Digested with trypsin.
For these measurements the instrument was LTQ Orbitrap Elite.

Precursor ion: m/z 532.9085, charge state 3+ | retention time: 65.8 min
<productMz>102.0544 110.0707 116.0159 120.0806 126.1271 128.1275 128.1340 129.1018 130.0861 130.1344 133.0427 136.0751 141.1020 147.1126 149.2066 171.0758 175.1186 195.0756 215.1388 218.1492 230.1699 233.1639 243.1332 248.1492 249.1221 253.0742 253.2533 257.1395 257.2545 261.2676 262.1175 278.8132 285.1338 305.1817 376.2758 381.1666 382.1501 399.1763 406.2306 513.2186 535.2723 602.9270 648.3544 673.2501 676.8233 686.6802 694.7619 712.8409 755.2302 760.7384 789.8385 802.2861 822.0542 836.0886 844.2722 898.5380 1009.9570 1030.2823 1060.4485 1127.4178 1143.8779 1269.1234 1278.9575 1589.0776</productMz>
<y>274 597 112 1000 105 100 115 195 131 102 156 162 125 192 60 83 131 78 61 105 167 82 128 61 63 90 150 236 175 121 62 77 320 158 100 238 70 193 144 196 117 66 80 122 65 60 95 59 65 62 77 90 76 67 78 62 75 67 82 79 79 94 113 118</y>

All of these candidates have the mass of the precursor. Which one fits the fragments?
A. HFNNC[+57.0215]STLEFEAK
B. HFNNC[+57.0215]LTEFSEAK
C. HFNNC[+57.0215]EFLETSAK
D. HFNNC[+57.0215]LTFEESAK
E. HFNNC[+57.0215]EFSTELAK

(C)
The matched b and y ions number 6 for A, 6 for B, 11 for C, 7 for D and 8 for E.

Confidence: secure, 99%
What each peak is: y1 (147.1126), y2 (218.1492), y3 (305.1817), y4 (406.2306), y5 (535.2723), y6 (648.3544), b2 (285.1338), b3 (399.1763), b4 (513.2186), b5 (673.2501), b6 (802.2861), y1-18 (129.1018), y1-17 (130.0861), b3-18 (381.1666), b3-17 (382.1501), a2 (257.1395), int. LE-28 (215.1388), int. LE (243.1332), int. FN (262.1175), E immonium (102.0544), H immonium (110.0707), F immonium (120.0806), C(cam) immonium (133.0427)